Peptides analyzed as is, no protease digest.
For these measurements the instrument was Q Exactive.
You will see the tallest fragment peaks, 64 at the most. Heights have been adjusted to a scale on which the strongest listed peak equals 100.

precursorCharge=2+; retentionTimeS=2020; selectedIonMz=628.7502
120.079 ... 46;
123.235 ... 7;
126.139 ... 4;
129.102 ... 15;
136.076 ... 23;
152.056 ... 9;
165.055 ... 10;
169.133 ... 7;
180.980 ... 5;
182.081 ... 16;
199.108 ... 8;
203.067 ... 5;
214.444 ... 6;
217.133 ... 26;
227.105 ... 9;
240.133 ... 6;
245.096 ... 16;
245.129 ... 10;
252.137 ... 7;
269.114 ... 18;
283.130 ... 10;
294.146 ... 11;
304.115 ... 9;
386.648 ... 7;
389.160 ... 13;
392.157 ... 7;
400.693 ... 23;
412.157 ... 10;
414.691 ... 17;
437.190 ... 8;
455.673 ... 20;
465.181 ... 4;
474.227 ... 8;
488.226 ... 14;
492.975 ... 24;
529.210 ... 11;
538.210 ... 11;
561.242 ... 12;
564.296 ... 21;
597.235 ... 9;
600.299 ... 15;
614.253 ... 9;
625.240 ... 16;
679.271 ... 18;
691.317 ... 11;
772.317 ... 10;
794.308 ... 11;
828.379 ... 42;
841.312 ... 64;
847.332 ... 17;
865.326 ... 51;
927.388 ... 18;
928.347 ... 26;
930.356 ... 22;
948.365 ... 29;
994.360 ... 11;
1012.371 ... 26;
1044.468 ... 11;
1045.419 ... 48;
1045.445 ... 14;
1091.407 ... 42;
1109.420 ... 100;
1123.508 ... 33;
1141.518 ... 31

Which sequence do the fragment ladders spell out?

Precursor m/z = 628.7502, charge = 2+, neutral mass = 1255.486 Da.

Series: y; read from: C-terminus; start: water plus a proton (19.018):
y1 182.081: +163.063 = Y
y2 269.114: +87.033 = S
y(n) 679.271: +410.157 = unidentified residues
y(n) 794.308: +115.037 = D
y(n) 865.326: +71.018 = A
y(n) 1012.371: +147.045 = M(+15.99)
y(n) 1109.420: +97.049 = P
From the final y ion to the full peptide (MH+): 147.07 = F

The b ions, taken from the N-terminus, build up from a proton (1.007):
b2 245.129: +244.122 = possibly F + P, or L/I + M (order not shown)
b3 392.157: +147.028 = M(+15.99)
b(n) 772.317: +380.160 = unidentified residues

Joining the ladders at b 772.317 and y 679.271: 194.09 = possibly G + H, or P + P (order not shown)
Joining the ladders at b 772.317 and y 269.114: 216.07 = possibly D + T, or E + S (order not shown)

These singly charged ions give only part of the sequence: FPM[+15.9949]AD(194.09 Da)(216.07 Da)SY.

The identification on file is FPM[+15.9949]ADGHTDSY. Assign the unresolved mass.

The gap of 194.09 is GH, calculated 194.080.
The gap of 216.07 is TD, calculated 216.075.
The peptide's calculated mass is 1255.482 Da.

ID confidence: secure
Peak labels: 120.08: Imm-F; 136.08: Imm-Y; 182.08: y1; 217.13: a2; 245.13: b2; 269.11: y2; 304.12: int. TDS; 392.16: b3; 437.19: b8^2; 529.21: b10-18^2; 538.21: b10^2; 625.24: int. PM[+15.9949]ADGH; 679.27: y6; 772.32: b7; 794.31: y7; 847.33: y8-18; 865.33: y8; 948.37: y9-64; 994.36: y9-18; 1012.37: y9; 1045.42: y10-64; 1091.41: y10-18; 1109.42: y10